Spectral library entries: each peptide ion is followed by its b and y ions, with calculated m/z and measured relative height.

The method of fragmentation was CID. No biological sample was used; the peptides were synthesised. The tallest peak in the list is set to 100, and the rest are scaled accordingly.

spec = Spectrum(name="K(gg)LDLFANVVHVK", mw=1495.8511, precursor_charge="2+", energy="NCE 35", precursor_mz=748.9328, Mz=np.array([246.181, 356.229, 383.240, 401.727, 457.266, 458.748, 471.256, 482.309, 508.282, 513.808, 557.816, 571.322, 581.377, 584.340, 626.346, 627.864, 675.880, 695.420, 731.409, 766.457, 802.446, 913.525, 916.489, 1015.557, 1026.609, 1114.625, 1141.636, 1251.684, 1254.720, 1350.753]), abundance=np.array([7, 31, 28, 2, 2, 1, 28, 26, 1, 2, 3, 3, 13, 38, 37, 6, 39, 29, 70, 62, 17, 82, 8, 20, 49, 29, 100, 18, 8, 10]), ion=["y2", "b2", "y3", "b6 2+", "y8 2+", "b7 2+", "b3", "y4", "b8 2+", "y9 2+", "b9 2+", "y10 2+", "y5", "b4", "b10 2+", "y11 2+", "b11 2+", "y6", "b5", "y7", "b6", "y8", "b7", "b8", "y9", "b9", "y10", "b10", "y11", "b11"])

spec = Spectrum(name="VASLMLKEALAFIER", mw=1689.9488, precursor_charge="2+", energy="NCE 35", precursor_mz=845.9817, Mz=np.array([258.145, 304.162, 371.229, 372.228, 410.240, 417.246, 474.761, 502.269, 528.810, 538.809, 564.314, 595.351, 615.353, 635.351, 637.862, 660.871, 717.413, 743.448, 748.435, 758.926, 760.929, 796.447, 819.472, 872.491, 943.528, 948.515, 1056.612, 1076.610, 1127.649, 1189.694, 1274.718, 1320.734, 1387.802, 1433.818, 1516.844, 1520.850]), abundance=np.array([2, 2, 3, 1, 2, 7, 3, 8, 1, 3, 26, 3, 12, 39, 2, 10, 10, 6, 31, 2, 21, 11, 52, 15, 14, 100, 14, 77, 11, 48, 4, 19, 3, 2, 5, 2]), ion=["b3", "y2", "b4", "b7 2+", "y7 2+", "y3", "y8 2+", "b5", "b10 2+", "y9 2+", "y4", "y10 2+", "b6", "y5", "b12 2+", "y11 2+", "y12 2+", "b7", "y6", "b14 2+", "y13 2+", "y14 2+", "y7", "b8", "b9", "y8", "b10", "y9", "b11", "y10", "b12", "y11", "b13", "y12", "b14", "y13"])

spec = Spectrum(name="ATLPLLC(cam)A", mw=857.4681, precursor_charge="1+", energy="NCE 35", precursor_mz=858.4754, Mz=np.array([363.170, 383.229, 496.313, 573.307, 609.397, 686.391, 769.428]), abundance=np.array([4, 1, 7, 100, 42, 15, 26]), ion=["y3", "b4", "b5", "y5", "b6", "y6", "b7"])

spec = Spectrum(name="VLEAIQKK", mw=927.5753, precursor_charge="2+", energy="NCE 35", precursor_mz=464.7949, Mz=np.array([147.113, 213.160, 275.208, 294.197, 342.202, 358.719, 403.266, 413.239, 415.261, 516.350, 526.324, 587.388, 654.382, 716.430, 782.477, 829.514]), abundance=np.array([4, 29, 3, 1, 8, 20, 5, 9, 51, 15, 4, 32, 4, 100, 4, 5]), ion=["y1", "b2", "y2", "y5 2+", "b3", "y6 2+", "y3", "b4", "y7 2+", "y4", "b5", "y5", "b6", "y6", "b7", "y7"])

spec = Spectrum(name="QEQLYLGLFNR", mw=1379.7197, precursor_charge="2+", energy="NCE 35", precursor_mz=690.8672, Mz=np.array([258.108, 289.162, 386.167, 436.230, 499.251, 549.314, 562.317, 606.336, 626.838, 662.314, 719.420, 775.398, 832.420, 882.483, 945.504, 995.567, 1092.572, 1123.626, 1206.615]), abundance=np.array([4, 6, 6, 37, 7, 15, 4, 100, 2, 13, 67, 18, 3, 50, 10, 15, 4, 13, 1]), ion=["b2", "y2", "b3", "y3", "b4", "y4", "y9 2+", "y5", "y10 2+", "b5", "y6", "b6", "b7", "y7", "b8", "y8", "b9", "y9", "b10"])

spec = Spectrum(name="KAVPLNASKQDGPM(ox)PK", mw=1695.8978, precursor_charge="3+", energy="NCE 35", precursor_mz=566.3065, Mz=np.array([244.166, 244.631, 299.208, 391.201, 458.731, 488.254, 502.247, 509.345, 519.309, 537.766, 545.275, 576.822, 594.788, 623.388, 651.330, 660.302, 694.425, 699.856, 727.377, 749.390, 775.903, 781.457, 784.909, 788.361, 909.552, 916.456]), abundance=np.array([2, 2, 9, 1, 3, 4, 3, 3, 4, 3, 75, 10, 2, 2, 2, 6, 5, 100, 2, 37, 2, 5, 94, 10, 6, 1]), ion=["y2", "y4 2+", "b3", "y3", "y8 2+", "y4", "y9 2+", "b5", "b10 2+", "y10 2+", "y5", "b11 2+", "y11 2+", "b6", "y12 2+", "y6", "b7", "y13 2+", "b14 2+", "y14 2+", "b15 2+", "b8", "y15 2+", "y7", "b9", "y8"])

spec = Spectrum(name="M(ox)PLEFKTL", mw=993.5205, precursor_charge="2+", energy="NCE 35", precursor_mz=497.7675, Mz=np.array([233.150, 245.095, 358.180, 361.245, 375.723, 381.696, 424.250, 432.220, 487.222, 508.313, 634.291, 637.356, 750.440, 762.385, 847.492, 863.433]), abundance=np.array([29, 27, 29, 20, 7, 7, 22, 41, 29, 32, 51, 63, 46, 100, 20, 12]), ion=["y2", "b2", "b3", "y3", "y6 2+", "b6 2+", "y7 2+", "b7 2+", "b4", "y4", "b5", "y5", "y6", "b6", "y7", "b7"])

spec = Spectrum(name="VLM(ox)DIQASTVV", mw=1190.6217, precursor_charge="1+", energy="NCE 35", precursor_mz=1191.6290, Mz=np.array([588.306, 716.365, 787.402, 874.434, 975.482, 1074.550]), abundance=np.array([5, 7, 22, 17, 24, 100]), ion=["b5", "b6", "b7", "b8", "b9", "b10"])

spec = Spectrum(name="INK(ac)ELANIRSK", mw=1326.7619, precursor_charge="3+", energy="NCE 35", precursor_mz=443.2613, Mz=np.array([228.134, 309.190, 344.709, 390.246, 398.240, 401.251, 465.772, 503.330, 527.282, 550.825, 591.336, 607.846, 617.373, 640.366, 688.410, 801.494]), abundance=np.array([5, 3, 5, 2, 5, 11, 14, 2, 4, 72, 2, 100, 5, 3, 2, 1]), ion=["b2", "y5 2+", "y6 2+", "y3", "b3", "y7 2+", "y8 2+", "y4", "b4", "y9 2+", "b10 2+", "y10 2+", "y5", "b5", "y6", "y7"])

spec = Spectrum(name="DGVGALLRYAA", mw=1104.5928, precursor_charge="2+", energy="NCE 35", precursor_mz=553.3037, Mz=np.array([272.124, 324.155, 329.146, 391.730, 400.183, 417.745, 467.279, 473.261, 480.257, 508.780, 513.267, 593.341, 626.351, 706.425, 777.462, 782.452, 834.483, 945.515, 1016.552]), abundance=np.array([5, 6, 2, 3, 7, 1, 6, 31, 14, 100, 14, 22, 9, 16, 4, 19, 20, 15, 2]), ion=["b3", "y3", "b4", "b8 2+", "b5", "y8 2+", "y9 2+", "b9 2+", "y4", "b10 2+", "b6", "y5", "b7", "y6", "y7", "b8", "y8", "b9", "b10"])

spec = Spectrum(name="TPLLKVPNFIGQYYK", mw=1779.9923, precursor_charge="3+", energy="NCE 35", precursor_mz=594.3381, Mz=np.array([199.108, 277.189, 310.176, 312.192, 375.250, 386.205, 425.276, 432.271, 459.740, 473.239, 505.805, 516.761, 553.371, 562.347, 565.287, 601.298, 614.822, 652.439, 654.887, 658.320, 678.869, 735.411, 736.419, 749.492, 771.404, 791.953, 817.951, 840.480, 863.535, 918.472, 1010.603, 1032.515, 1129.568, 1228.636]), abundance=np.array([8, 1, 3, 9, 2, 6, 5, 5, 9, 5, 12, 2, 13, 18, 18, 3, 3, 12, 2, 100, 30, 52, 10, 2, 37, 98, 2, 14, 5, 9, 10, 3, 11, 3]), ion=["b2", "b5 2+", "y2", "b3", "b7 2+", "y6 2+", "b4", "b8 2+", "y7 2+", "y3", "b9 2+", "y8 2+", "b5", "b10 2+", "y9 2+", "y4", "y10 2+", "b6", "b12 2+", "y5", "y11 2+", "y12 2+", "b13 2+", "b7", "y6", "y13 2+", "b14 2+", "y14 2+", "b8", "y7", "b9", "y8", "y9", "y10"])

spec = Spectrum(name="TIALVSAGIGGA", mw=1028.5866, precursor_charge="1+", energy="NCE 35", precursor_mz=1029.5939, Mz=np.array([374.203, 445.241, 498.329, 532.273, 585.361, 631.341, 656.398, 713.419, 744.425, 815.462, 826.503, 883.525, 940.546]), abundance=np.array([1, 6, 6, 30, 3, 6, 12, 31, 9, 9, 100, 51, 45]), ion=["y5", "y6", "b5", "y7", "b6", "y8", "b7", "b8", "y9", "y10", "b9", "b10", "b11"])